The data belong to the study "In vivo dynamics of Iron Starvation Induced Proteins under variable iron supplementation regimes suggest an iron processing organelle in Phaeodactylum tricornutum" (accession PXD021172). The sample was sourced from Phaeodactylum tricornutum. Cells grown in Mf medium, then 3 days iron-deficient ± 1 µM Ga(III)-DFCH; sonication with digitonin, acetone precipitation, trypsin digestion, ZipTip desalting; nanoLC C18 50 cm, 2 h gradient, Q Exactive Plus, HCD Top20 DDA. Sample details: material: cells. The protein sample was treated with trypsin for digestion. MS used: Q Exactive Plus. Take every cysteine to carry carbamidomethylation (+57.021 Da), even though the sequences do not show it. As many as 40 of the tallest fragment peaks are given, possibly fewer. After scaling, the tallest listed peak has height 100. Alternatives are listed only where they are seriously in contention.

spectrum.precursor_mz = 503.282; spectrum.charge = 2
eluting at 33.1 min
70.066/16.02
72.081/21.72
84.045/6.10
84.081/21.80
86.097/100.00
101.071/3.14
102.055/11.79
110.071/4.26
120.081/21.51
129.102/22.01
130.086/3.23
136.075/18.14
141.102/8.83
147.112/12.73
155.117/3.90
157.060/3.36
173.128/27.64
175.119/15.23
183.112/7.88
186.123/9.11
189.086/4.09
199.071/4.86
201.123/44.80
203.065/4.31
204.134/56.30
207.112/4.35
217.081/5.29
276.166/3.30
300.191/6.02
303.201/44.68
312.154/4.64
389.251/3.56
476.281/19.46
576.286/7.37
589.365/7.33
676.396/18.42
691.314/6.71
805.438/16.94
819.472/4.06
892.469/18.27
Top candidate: LSESISLTR - confident
Elemental formula: C42H76N12O16
Matched intensity: 51%
Cleavages seen: 8 of 8
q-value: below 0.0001
Source protein: Fasciclin domain-containing protein (PHATRDRAFT_54395, B7FXJ4)
Position in protein: 323-331
Organism: Phaeodactylum tricornutum
Measured neutral mass: 1004.549 Da
Residues whose order the peaks leave open: none
Assigned peaks: 175.119 [y(1)+], 276.166 [y(2)+], 389.251 [y(3)+], 476.281 [y(4)+], 589.365 [y(5)+], 676.396 [y(6)+], 805.438 [y(7)+], 892.469 [y(8)+], 201.123 [b(2)+], 183.112 [b(2)-H2O+], 312.154 [b(3)-H2O+], 173.128 [a(2)+], 189.086 [internal-SE-CO], 199.071 [internal-SE-H2O], 217.081 [internal-SE], 84.045 [immonium E-H2O], 86.097 [immonium L/I], 102.055 [immonium E]